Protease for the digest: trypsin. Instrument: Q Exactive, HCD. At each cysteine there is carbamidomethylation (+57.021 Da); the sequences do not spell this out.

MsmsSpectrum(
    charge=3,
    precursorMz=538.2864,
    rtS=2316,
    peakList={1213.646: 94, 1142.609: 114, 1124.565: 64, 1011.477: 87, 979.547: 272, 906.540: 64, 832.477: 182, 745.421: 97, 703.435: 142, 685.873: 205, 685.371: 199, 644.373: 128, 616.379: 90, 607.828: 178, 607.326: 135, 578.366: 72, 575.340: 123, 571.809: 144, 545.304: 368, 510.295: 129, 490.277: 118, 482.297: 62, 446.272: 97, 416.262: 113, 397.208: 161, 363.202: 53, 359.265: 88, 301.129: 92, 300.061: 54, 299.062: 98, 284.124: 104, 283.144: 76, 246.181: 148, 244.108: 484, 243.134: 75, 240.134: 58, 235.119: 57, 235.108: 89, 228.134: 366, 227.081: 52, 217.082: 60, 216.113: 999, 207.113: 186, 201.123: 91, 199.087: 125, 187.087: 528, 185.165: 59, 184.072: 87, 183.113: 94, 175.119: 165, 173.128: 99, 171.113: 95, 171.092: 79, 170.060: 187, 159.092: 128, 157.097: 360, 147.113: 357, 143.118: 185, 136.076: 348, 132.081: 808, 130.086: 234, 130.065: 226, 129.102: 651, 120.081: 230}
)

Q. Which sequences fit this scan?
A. GWGVAYFEKTDVIK [confident]

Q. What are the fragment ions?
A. imm(F) 120.08, y1-H2O 129.10, y1-NH3 130.09, imm(Y) 136.08, y1 147.11, imm(W) 159.09, a2 216.11, internal GVA 228.13, b2 244.11, b3 301.13, y3 359.27, y8²⁺ 490.28, y9²⁺ 571.81, y5 575.34, y10²⁺ 607.33, y10²⁺ iso1 607.83, y12²⁺ 685.37, y12²⁺ iso1 685.87, y6 703.44, y7 832.48, y8 979.55, y9 1142.61, y10 1213.65

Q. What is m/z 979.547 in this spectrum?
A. That's y8 at m/z 979.547, in other words the last 8 residues (FEKTDVIK), charge 1+.